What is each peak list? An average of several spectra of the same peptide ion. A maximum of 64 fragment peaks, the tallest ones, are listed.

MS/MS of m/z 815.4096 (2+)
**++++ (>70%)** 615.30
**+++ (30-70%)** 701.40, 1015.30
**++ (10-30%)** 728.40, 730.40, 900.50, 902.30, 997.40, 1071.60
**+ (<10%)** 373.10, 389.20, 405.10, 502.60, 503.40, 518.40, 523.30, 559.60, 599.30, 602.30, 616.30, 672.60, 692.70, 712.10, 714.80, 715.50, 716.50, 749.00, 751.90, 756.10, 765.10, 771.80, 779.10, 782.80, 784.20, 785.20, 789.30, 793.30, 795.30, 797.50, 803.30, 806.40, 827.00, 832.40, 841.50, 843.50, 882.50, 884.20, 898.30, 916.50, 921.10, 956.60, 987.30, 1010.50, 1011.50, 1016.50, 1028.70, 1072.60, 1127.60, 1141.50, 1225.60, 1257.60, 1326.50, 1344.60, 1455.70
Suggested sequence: ADVSWDDIIPLTER, probability 99%
PTMs: none
Theoretical neutral mass: 1628.8046 Da
Bonds covered: 9 of 13
Protein's organism: Schizosaccharomyces pombe
Residues the ladder does not order: A1-V3, P10-L11, T12-E13
Annotated peaks: 373.10 (b4); 405.10 (y3); 615.30 (y5); 616.30 (y5 13C); 728.40 (y6); 789.30 (b7); 806.40 (precursor-H2O²⁺); 841.50 (y7); 902.30 (b8); 956.60 (y8); 997.40 (b9-H2O); 1015.30 (b9); 1071.60 (y9); 1072.60 (y9 13C); 1225.60 (b11); 1257.60 (y10); 1344.60 (y11); 1455.70 (b13)

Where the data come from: The sample analysed here came from Schizosaccharomyces pombe. Peptides were fragmented with CID. Fragments were measured at unit resolution, so match them within 0.5 m/z.